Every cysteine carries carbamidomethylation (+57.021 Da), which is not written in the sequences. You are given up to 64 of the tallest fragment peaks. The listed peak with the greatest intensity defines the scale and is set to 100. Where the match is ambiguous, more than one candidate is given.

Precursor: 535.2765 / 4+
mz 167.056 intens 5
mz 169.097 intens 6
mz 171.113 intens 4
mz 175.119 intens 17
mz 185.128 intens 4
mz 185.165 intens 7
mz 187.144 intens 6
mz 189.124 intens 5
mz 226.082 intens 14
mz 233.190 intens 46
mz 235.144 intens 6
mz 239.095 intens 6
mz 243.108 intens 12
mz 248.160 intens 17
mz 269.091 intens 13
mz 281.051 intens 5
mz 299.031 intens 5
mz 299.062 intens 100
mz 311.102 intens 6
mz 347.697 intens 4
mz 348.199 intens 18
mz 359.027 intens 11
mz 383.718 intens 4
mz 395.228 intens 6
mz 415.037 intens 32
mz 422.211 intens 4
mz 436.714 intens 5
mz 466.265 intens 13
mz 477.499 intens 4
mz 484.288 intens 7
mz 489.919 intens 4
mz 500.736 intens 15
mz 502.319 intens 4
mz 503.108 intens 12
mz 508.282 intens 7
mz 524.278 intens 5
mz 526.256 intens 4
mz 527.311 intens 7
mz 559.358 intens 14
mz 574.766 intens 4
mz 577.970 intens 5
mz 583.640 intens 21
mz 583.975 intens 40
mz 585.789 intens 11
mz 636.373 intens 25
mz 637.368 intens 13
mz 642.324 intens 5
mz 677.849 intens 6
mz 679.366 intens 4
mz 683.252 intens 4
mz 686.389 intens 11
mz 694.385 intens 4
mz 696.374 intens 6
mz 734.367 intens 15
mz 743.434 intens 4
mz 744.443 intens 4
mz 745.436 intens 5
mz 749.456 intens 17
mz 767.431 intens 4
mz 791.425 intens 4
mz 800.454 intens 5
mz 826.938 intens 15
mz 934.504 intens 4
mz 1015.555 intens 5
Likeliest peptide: NQFPALHWEHELGLAFTK
Reliability: 99%
Molecular formula: C101H144N26O26 | Monoisotopic mass: 2137.0745 Da | Mass error: +1.1 ppm | Matched intensity: 28% | Bonds covered: 9 of 17 | Protein: Tumor necrosis factor ligand superfamily member 15 (TNFSF15, O95150) | Organism: Homo sapiens | Observed mass: 2137.077 Da
Peak assignments: 583.975 (y15+++ isotope), 636.373 (y6), 583.640 (y15+++), 248.160 (y2), 749.456 (y7), 734.367 (y12++), 226.082 (b2-NH3), 466.265 (y4), 243.108 (b2), 508.282 (y9++), 395.228 (y3), 1015.555 (y9), 489.919 (y12+++)

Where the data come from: Species sampled: Homo sapiens. The sample: material: monocyte culture supernatant (secretome); method: SDS-PAGE in-gel digest, nanoLC-MS/MS Q Exactive HCD, label-free. Digested with trypsin. Fragmented using HCD.